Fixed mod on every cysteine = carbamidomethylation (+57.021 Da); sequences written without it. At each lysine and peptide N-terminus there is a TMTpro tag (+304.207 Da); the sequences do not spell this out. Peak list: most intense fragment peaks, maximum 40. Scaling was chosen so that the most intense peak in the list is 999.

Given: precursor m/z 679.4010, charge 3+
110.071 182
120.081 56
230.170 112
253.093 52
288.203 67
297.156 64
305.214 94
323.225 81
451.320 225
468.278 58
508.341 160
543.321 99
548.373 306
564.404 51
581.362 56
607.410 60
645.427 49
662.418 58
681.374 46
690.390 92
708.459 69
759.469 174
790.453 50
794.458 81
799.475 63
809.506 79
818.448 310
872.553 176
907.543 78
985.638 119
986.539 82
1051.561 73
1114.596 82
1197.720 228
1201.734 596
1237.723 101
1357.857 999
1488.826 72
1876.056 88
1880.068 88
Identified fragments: 451.32 (y1), 548.37 (y2), 662.42 (y3), 799.48 (y4), 1051.56 (y6), 645.43 (b3), 759.47 (b4), 872.55 (b5), 985.64 (b6), 1237.72 (b8), 1488.83 (b10), 110.07 (imm(H)), 305.21 (whole tag)
Peptide: INLNLIHDHNPK
Probability: 99%
PTMs: only the fixed ones | Formula: C79[13C]14H152N22[15N]4O24 | Precursor mass error: -0.6 ppm | Bond coverage: 8 of 11

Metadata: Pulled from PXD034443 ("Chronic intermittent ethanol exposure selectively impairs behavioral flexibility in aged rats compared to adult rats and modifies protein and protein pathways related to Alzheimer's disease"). The sample comes from Rattus norvegicus. Sample details: material: hippocampus; time: young adult (8 weeks old at start); tmt mix: ethanol gavage and water gavage rats; fraction: 13. enzyme=trypsin. Acquisition instrument: Q Exactive HF.